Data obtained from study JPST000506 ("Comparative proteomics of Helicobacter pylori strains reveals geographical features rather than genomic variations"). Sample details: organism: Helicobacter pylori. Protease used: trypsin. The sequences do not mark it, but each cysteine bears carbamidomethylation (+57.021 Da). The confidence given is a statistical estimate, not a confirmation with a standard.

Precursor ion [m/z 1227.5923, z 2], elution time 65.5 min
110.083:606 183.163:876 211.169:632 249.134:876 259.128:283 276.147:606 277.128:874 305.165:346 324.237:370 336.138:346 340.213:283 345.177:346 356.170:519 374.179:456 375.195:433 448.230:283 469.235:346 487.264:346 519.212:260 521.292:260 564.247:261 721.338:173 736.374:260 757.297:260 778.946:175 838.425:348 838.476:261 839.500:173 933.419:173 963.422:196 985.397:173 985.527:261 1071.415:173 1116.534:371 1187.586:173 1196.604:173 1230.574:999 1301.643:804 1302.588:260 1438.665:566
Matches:
  EFPLILSSEHANMFGIFQAFR | 99%
Elemental formula: C115H168N28O30S | Share of listed intensity explained: 49% | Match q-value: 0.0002 | Observed mass: 2453.170 Da | Order not shown by the fragments: E1-F2, I5-E9, G15-F17, Q18-R21
Explained peaks: 521.292 is y4+, 838.476 is y7+, 985.527 is y8+, 1116.534 is y9+, 1230.574 is y10+, 1301.643 is y11+, 1438.665 is y12+, 277.128 is b2+, 374.179 is b3+, 487.264 is b4+, 305.165 is y2-NH3+, 356.170 is b3-H2O+, 469.235 is b4-H2O+, 249.134 is a2+, 336.138 is int. MFG